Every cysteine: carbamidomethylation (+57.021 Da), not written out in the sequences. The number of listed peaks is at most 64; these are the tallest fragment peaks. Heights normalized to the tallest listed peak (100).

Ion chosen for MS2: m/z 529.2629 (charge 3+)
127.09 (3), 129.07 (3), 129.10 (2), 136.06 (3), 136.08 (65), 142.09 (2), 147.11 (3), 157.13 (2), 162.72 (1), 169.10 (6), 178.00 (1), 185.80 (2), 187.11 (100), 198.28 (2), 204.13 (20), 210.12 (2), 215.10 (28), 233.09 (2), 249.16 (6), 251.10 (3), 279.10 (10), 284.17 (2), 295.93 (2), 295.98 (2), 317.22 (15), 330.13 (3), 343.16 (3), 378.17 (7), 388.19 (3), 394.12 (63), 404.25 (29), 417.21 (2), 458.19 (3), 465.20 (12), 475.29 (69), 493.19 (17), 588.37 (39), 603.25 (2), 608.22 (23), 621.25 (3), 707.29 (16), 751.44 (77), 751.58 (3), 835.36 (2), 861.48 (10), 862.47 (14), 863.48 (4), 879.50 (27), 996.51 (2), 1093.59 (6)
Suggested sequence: DVYDDVQYLASLGK
Confidence: secure
Could also be: -
PTMs: none | Calculated monoisotopic mass: 1584.7672 Da | Precursor mass error: -0.2 ppm | Matched intensity: 92% | Bond coverage: 12 of 13 | Measured neutral mass: 1584.767 Da | Stretches of unproven order: D1-V2
Ions assigned: 187.11 = a2 | 751.44 = y7 | 475.29 = y5 | 136.08 = Imm-Y | 394.12 = internal-YDD | 588.37 = y6 | 404.25 = y4 | 215.10 = b2 | 879.50 = y8 | 608.22 = b5 | 204.13 = y2 | 493.19 = b4 | 707.29 = b6 | 317.22 = y3 | 862.47 = y8-NH3 | 465.20 = a4 | 279.10 = internal-YD | 861.48 = y8-H2O | 378.17 = b3 | 1093.59 = y10 | 147.11 = y1 | 458.19 = internal-DDVQ | 251.10 = internal-YD-CO | 330.13 = internal-DDV | 343.16 = internal-DVQ | 835.36 = b7 | 129.10 = y1-H2O

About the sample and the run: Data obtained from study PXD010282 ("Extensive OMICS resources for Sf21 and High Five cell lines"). The study covers Spodoptera frugiperda and Trichoplusia ni. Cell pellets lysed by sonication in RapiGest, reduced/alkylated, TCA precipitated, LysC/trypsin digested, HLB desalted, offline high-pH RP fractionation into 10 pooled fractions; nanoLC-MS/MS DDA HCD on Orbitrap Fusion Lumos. Sample details: strain: High Five; material: cells; extract: tryptic peptides, high pH reversed-phase prefractionated; method: MaxQuant Andromeda peak list, HCD FTMS. Proteins were proteolysed with trypsin. Peaks come from MaxQuant's processed lists, in which most multiply charged fragments are given as 1+.